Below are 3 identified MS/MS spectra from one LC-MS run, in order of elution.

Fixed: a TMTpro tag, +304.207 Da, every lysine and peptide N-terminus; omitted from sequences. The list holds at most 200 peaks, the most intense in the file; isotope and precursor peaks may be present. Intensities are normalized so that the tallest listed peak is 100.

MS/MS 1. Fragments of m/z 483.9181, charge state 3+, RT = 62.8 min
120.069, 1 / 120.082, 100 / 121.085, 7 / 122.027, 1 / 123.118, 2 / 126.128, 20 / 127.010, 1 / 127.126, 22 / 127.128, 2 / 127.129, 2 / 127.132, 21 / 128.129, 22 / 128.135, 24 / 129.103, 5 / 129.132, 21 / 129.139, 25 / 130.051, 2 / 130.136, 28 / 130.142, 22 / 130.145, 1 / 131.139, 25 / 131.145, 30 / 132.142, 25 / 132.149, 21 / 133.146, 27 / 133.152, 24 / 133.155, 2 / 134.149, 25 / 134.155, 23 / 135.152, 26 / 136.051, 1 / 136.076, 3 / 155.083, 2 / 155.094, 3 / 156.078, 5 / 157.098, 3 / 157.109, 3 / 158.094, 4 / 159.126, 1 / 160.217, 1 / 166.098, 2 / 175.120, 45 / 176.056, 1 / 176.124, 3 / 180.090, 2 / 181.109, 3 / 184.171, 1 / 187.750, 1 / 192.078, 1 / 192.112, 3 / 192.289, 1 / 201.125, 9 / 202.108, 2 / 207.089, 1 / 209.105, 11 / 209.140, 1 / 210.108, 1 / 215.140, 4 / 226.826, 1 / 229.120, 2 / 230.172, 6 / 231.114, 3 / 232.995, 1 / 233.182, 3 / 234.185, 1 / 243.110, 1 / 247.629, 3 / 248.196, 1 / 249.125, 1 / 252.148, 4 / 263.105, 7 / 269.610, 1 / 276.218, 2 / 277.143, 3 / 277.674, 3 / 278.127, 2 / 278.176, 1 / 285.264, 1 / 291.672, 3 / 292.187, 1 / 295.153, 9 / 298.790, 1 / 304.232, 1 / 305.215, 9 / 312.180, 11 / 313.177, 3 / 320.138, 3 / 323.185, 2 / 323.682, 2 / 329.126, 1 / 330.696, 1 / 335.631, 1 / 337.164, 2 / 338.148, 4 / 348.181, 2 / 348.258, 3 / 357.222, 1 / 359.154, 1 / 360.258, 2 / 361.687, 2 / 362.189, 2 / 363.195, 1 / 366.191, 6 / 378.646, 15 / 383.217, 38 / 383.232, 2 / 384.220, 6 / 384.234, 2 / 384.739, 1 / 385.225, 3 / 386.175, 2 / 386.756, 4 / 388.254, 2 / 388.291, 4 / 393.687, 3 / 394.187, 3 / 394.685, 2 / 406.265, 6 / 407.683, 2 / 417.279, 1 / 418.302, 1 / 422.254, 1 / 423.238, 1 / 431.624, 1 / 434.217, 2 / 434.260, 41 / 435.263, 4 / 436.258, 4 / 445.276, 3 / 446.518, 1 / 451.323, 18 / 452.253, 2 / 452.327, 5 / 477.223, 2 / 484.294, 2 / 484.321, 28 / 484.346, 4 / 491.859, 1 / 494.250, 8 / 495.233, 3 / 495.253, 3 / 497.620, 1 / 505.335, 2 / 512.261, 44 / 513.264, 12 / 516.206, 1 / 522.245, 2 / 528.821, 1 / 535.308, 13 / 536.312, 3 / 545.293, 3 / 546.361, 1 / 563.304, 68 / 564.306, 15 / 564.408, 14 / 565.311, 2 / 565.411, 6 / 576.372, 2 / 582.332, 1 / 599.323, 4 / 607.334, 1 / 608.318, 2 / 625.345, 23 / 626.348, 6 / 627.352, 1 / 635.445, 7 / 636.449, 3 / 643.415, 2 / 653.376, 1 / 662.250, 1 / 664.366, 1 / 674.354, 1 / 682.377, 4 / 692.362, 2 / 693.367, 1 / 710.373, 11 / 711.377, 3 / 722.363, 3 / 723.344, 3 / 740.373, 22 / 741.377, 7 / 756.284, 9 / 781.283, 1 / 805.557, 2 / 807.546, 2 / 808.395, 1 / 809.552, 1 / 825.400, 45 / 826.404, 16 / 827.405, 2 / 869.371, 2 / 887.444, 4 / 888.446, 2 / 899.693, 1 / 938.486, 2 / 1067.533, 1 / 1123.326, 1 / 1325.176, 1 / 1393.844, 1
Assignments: 175.120 is y1; 312.180 is y2; 383.217 is y3; 192.112 is y3++; 512.261 is y4; 625.345 is y5; 313.177 is y5++; 740.373 is y6; 887.444 is y7; 434.260 is b1; 563.304 is b2; 710.373 is b3; 825.400 is b4; 938.486 is b5; 1067.533 is b6; 157.109 is y1-H2O; 158.094 is y1-NH3; 295.153 is y2-NH3; 366.191 is y3-NH3; 494.250 is y4-H2O; 495.233 is y4-NH3; 247.629 is y4-H2O++; 607.334 is y5-H2O; 608.318 is y5-NH3; 722.363 is y6-H2O; 723.344 is y6-NH3; 361.687 is y6-H2O++; 545.293 is b2-H2O; 692.362 is b3-H2O; 406.265 is a1; 535.308 is a2; 682.377 is a3; 181.109 is internal-AH-CO; 201.125 is internal-DL-CO; 209.105 is internal-AH; 229.120 is internal-DL; 263.105 is internal-FD; 320.138 is internal-EAH-H2O; 338.148 is internal-EAH; 120.082 is immonium F; 305.215 is whole tag; 126.128 is tag reporter; 127.126 is tag reporter; 127.128 is tag reporter; 127.129 is tag reporter; 127.132 is tag reporter; 128.129 is tag reporter; 128.135 is tag reporter; 129.132 is tag reporter; 129.139 is tag reporter; 130.136 is tag reporter; 130.142 is tag reporter; 130.145 is tag reporter; 131.139 is tag reporter; 131.145 is tag reporter; 132.142 is tag reporter; 132.149 is tag reporter; 133.146 is tag reporter; 133.152 is tag reporter; 133.155 is tag reporter; 134.149 is tag reporter; 134.155 is tag reporter; 135.152 is tag reporter; 121.085 is immonium F M+1; 176.124 is y1 M+1; 210.108 is internal-AH M+1; 384.220 is y3 M+1; 385.225 is y3 M+2; 435.263 is b1 M+1; 495.253 is y4-H2O M+1; 513.264 is y4 M+1; 536.312 is a2 M+1; 564.306 is b2 M+1; 565.311 is b2 M+2; 626.348 is y5 M+1; 627.352 is y5 M+2; 693.367 is b3-H2O M+1; 711.377 is b3 M+1; 741.377 is y6 M+1; 826.404 is b4 M+1; 827.405 is b4 M+2; 888.446 is y7 M+1
Match: EEFDLEAHR, almost certain, 99%
Modifications: only the fixed ones
Calculated mass: 1448.7220 Da
Precursor error: +7.2 ppm
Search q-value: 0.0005

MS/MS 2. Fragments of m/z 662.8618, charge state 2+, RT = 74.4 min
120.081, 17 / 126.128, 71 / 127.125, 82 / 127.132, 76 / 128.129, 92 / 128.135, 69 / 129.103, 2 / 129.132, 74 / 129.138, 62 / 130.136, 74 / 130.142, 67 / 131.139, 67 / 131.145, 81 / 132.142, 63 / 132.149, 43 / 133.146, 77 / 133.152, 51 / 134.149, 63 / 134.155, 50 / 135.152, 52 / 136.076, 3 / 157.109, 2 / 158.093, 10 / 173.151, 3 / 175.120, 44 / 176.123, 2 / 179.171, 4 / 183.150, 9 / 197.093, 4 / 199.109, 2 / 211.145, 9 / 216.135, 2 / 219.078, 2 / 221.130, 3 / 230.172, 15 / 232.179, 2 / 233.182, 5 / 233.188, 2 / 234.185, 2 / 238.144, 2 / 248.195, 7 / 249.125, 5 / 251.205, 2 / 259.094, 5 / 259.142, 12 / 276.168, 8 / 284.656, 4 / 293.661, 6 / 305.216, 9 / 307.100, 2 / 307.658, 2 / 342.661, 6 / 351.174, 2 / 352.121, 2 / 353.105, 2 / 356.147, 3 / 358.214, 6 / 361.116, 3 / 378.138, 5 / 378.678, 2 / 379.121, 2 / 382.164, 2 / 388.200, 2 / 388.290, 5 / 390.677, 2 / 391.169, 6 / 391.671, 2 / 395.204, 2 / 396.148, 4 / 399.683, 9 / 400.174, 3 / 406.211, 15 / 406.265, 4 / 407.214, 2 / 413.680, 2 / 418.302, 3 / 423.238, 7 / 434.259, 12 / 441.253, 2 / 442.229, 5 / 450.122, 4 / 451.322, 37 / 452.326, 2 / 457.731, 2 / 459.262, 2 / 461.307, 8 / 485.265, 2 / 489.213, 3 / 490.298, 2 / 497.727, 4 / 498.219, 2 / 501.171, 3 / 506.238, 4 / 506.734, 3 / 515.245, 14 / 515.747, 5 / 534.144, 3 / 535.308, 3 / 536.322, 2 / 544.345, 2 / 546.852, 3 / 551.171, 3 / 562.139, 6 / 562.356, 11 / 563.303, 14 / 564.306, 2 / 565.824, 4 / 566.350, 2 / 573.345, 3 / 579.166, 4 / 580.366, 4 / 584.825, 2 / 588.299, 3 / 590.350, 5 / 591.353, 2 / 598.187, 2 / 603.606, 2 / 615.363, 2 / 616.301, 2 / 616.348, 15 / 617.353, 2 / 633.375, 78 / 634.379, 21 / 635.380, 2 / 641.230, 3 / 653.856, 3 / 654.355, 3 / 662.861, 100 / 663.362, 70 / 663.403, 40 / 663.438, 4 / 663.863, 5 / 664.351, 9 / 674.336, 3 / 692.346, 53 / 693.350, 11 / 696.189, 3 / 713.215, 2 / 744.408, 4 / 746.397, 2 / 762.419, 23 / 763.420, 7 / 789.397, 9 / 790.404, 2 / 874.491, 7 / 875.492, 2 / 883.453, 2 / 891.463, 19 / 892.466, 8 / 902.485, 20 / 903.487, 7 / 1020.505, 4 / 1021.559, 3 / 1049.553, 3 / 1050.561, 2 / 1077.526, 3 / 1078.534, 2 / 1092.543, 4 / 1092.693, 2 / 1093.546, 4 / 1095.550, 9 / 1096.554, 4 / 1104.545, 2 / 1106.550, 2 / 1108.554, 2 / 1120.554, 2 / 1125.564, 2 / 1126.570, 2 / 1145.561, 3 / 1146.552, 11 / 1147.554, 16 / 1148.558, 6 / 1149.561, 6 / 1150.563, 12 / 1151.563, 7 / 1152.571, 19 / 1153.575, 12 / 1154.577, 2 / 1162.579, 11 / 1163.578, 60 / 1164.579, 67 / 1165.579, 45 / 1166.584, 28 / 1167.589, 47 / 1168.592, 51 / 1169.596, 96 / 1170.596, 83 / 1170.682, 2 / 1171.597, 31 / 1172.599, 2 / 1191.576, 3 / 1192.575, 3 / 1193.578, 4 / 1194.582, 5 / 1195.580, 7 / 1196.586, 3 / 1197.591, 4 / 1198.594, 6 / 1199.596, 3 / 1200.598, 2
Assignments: 175.120 is y1; 276.168 is y2; 423.238 is y3; 536.322 is y4; 633.375 is y5; 762.419 is y6; 891.463 is y7; 434.259 is b1; 563.303 is b2; 692.346 is b3; 789.397 is b4; 902.485 is b5; 1049.553 is b6; 157.109 is y1-H2O; 158.093 is y1-NH3; 259.142 is y2-NH3; 406.211 is y3-NH3; 615.363 is y5-H2O; 616.348 is y5-NH3; 744.408 is y6-H2O; 674.336 is b3-H2O; 406.265 is a1; 535.308 is a2; 874.491 is a5; 1021.559 is a6; 653.856 is precursor-H2O++; 662.861 is precursor++; 356.147 is internal-EEP; 358.214 is internal-PIF; 459.262 is internal-PIFT; 120.081 is immonium F; 305.216 is whole tag; 126.128 is tag reporter; 127.125 is tag reporter; 127.132 is tag reporter; 128.129 is tag reporter; 128.135 is tag reporter; 129.132 is tag reporter; 129.138 is tag reporter; 130.136 is tag reporter; 130.142 is tag reporter; 131.139 is tag reporter; 131.145 is tag reporter; 132.142 is tag reporter; 132.149 is tag reporter; 133.146 is tag reporter; 133.152 is tag reporter; 134.149 is tag reporter; 134.155 is tag reporter; 135.152 is tag reporter; 176.123 is y1 M+1; 407.214 is y3-NH3 M+1; 564.306 is b2 M+1; 617.353 is y5-NH3 M+1; 634.379 is y5 M+1; 635.380 is y5 M+2; 654.355 is precursor-H2O++ M+1; 663.362 is precursor++ M+1; 663.863 is precursor++ M+2; 693.350 is b3 M+1; 763.420 is y6 M+1; 790.404 is b4 M+1; 875.492 is a5 M+1; 892.466 is y7 M+1; 903.487 is b5 M+1; 1050.561 is b6 M+1
Match: EEEPIFTR, almost certain, 99%
Modifications: only the fixed ones
Calculated mass: 1323.6995 Da
Precursor error: +7.2 ppm
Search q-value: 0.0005

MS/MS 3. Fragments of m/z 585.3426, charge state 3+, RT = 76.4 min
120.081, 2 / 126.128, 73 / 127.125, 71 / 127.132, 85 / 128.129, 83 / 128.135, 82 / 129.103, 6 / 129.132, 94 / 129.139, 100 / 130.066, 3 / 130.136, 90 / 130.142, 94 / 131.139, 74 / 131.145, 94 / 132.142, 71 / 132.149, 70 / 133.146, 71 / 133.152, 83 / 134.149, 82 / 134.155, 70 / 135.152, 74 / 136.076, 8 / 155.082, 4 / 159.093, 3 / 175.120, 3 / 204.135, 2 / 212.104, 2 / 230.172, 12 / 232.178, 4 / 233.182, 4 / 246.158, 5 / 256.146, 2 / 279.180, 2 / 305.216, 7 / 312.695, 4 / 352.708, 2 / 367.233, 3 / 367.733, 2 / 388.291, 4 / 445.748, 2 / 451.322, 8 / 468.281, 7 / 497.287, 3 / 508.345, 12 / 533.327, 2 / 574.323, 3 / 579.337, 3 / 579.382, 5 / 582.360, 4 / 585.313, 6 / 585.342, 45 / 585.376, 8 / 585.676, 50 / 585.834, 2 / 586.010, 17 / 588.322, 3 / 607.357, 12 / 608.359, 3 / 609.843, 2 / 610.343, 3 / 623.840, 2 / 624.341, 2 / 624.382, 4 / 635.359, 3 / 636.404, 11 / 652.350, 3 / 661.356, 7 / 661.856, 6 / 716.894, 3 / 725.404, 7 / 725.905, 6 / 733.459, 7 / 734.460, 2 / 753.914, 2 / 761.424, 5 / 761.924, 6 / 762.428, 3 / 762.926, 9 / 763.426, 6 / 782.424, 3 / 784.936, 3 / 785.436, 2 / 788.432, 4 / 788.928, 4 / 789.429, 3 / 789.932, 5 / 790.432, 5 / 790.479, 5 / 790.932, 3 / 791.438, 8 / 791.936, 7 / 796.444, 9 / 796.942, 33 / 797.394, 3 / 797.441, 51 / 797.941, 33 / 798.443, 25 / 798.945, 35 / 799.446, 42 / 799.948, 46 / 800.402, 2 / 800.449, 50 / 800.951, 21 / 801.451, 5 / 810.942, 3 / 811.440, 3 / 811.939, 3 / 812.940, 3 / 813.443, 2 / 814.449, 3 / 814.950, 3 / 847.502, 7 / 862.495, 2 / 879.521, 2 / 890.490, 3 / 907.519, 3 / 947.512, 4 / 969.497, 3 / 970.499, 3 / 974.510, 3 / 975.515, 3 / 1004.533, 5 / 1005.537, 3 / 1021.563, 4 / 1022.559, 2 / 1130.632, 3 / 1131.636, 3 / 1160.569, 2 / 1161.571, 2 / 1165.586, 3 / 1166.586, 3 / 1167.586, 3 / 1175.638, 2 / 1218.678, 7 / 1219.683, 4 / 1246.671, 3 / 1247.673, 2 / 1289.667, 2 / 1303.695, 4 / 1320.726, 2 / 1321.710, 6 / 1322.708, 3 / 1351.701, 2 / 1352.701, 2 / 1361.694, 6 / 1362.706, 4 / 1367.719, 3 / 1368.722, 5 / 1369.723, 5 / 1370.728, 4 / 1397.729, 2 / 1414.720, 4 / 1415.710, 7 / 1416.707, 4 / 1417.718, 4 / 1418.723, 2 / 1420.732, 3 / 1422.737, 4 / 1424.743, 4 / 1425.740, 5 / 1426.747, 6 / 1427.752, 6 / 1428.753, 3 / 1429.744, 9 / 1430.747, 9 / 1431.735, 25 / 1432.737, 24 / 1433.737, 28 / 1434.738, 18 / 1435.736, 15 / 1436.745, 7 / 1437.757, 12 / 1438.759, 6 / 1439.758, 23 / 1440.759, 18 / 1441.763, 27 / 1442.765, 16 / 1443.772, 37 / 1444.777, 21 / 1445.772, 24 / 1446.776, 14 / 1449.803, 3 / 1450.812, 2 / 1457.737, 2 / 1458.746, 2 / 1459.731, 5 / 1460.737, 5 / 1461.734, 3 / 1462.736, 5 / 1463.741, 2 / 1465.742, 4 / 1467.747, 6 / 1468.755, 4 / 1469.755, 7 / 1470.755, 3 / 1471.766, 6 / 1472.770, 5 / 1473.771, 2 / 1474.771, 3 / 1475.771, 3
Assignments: 451.322 is y1; 508.345 is y2; 579.382 is y3; 636.404 is y4; 733.459 is y5; 367.233 is y5++; 790.479 is y6; 847.502 is y7; 1130.632 is y9; 468.281 is b1; 624.382 is b2; 312.695 is b2++; 907.519 is b4; 1021.563 is b6; 1175.638 is b8; 588.322 is b8++; 1246.671 is b9; 623.840 is b9++; 1303.695 is b10; 652.350 is b10++; 635.359 is y10-NH3++; 607.357 is b2-NH3; 352.708 is b3-NH3++; 890.490 is b4-NH3; 445.748 is b4-NH3++; 947.512 is b5-NH3; 1004.533 is b6-NH3; 879.521 is a4; 1218.678 is a9; 579.337 is precursor-H2O+++; 585.342 is precursor+++; 136.076 is immonium Y; 159.093 is immonium W; 305.216 is whole tag; 126.128 is tag reporter; 127.125 is tag reporter; 127.132 is tag reporter; 128.129 is tag reporter; 128.135 is tag reporter; 129.132 is tag reporter; 129.139 is tag reporter; 130.136 is tag reporter; 130.142 is tag reporter; 131.139 is tag reporter; 131.145 is tag reporter; 132.142 is tag reporter; 132.149 is tag reporter; 133.146 is tag reporter; 133.152 is tag reporter; 134.149 is tag reporter; 134.155 is tag reporter; 135.152 is tag reporter; 367.733 is y5++ M+1; 585.676 is precursor+++ M+1; 586.010 is precursor+++ M+2; 608.359 is b2-NH3 M+1; 624.341 is b9++ M+1; 734.460 is y5 M+1; 1005.537 is b6-NH3 M+1; 1022.559 is b6 M+1; 1131.636 is y9 M+1; 1219.683 is a9 M+1; 1247.673 is b9 M+1
Match: YRPWGGPGAGK, almost certain, 99%
Modifications: only the fixed ones
Calculated mass: 1752.9921 Da
Precursor error: +7.9 ppm
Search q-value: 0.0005

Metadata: The sample originates from Mus musculus. Protein cleavage by trypsin. These are HCD spectra acquired on Orbitrap Exploris 480.